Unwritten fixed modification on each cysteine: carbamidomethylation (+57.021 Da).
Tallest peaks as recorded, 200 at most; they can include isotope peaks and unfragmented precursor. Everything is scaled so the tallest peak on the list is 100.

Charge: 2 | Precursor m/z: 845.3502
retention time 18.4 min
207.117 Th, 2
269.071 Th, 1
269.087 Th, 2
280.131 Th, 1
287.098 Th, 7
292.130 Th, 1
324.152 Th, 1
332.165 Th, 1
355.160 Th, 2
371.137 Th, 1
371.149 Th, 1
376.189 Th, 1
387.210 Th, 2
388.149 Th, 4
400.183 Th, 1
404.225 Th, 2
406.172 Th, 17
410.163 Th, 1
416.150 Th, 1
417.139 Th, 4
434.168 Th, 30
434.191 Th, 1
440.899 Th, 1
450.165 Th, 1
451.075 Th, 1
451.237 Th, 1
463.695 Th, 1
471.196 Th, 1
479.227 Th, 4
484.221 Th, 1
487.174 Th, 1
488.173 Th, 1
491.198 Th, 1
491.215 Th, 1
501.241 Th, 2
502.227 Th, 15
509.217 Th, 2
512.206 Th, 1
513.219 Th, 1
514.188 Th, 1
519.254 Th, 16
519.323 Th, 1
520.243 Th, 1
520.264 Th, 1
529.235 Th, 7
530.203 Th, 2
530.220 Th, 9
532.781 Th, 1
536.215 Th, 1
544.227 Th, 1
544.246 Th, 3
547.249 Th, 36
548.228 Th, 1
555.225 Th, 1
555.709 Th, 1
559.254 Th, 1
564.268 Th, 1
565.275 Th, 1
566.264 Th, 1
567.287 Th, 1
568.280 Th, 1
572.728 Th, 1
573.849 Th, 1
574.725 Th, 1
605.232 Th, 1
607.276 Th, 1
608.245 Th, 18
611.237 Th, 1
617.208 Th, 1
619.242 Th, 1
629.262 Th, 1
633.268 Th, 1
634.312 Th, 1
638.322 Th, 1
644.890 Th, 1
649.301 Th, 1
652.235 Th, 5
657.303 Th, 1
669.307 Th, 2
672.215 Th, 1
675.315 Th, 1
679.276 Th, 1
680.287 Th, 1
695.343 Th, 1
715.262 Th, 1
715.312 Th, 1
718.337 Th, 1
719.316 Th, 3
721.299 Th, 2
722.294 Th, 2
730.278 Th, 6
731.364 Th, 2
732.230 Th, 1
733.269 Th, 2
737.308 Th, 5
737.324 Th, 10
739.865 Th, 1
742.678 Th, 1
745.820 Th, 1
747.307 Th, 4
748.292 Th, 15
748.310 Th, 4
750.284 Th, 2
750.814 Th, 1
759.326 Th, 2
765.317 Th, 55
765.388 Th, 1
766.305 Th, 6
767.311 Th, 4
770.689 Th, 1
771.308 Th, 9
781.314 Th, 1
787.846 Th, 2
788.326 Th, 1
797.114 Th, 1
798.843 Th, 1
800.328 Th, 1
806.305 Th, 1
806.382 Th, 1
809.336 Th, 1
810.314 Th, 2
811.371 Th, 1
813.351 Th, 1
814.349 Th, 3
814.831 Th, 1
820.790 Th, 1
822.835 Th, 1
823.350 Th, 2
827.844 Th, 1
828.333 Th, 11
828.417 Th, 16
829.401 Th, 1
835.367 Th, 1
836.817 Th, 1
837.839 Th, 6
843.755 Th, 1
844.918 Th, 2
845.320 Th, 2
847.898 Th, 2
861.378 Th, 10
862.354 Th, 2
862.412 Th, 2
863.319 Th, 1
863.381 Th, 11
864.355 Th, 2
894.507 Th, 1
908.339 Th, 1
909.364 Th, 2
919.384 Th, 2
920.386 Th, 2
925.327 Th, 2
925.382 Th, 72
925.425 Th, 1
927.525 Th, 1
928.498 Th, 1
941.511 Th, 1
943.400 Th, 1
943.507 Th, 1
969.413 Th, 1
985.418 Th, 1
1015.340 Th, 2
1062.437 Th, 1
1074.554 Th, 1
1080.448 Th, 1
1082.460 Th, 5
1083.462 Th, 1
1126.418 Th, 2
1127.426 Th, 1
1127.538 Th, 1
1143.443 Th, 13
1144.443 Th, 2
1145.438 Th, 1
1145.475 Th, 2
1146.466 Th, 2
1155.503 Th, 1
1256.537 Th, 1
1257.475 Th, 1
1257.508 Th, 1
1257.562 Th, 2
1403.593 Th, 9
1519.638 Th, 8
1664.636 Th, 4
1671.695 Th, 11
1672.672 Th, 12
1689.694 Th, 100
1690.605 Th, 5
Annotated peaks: y5 at 608.245, y6 +Y at 771.308, y7 +G at 828.333, y8 +P at 925.382, y9 +W[Dioxidation] at 1143.443, y10 +I at 1256.537, y11 +F at 1403.593, y12++ +N at 759.326, y13++ +G at 787.846, b3 +DGN at 287.098, b4 +F at 434.168, b5 +I at 547.249, b6 +W[Dioxidation] at 765.317, b8 +PG at 919.384, b9 +Y at 1082.460, y5-CH4SO at 544.246, y7-H2O at 810.314, y8-CH4SO at 861.378, y9-NH3 at 1126.418, y12-NH3++ at 750.814, b3-H2O at 269.087, b4-H2O at 416.150, b4-NH3 at 417.139, b5-H2O at 529.235, b5-NH3 at 530.220, b6-H2O at 747.307, b6-NH3 at 748.292, a4 at 406.172, a5 at 519.254, a6 at 737.324, prec-CH4SO++ at 813.351, prec at 1689.694, internal FIW[Dioxidation] at 479.227, internal W[Dioxidation]PGY at 536.215, b8 13C at 920.386, b9 13C at 1083.462, y9-NH3 13C at 1127.426, y9 13C at 1144.443, y9 13C2 at 1145.438
Likeliest peptide: DGNFIW[Dioxidation]PGYGDNM[Oxidation]R 0.90
Mods: dioxidation on W6 and oxidation on M13 | Calculated mass: 1688.6889 Da | Precursor mass error: -1.8 ppm | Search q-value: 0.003 | Protein's organism: Akkermansia muciniphila | Neutral mass: 1688.686 Da

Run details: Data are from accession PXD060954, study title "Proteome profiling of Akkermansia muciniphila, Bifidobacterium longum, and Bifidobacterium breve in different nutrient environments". The sample analysed here came from Akkermansia muciniphila ATCC BAA-835. Sample details: strain: ATCC BAA-835; treatment: monoculture; medium: BHI base medium; material: cell pellet; time: 24 h. Cleavage enzyme: trypsin. Recorded on timsTOF Pro.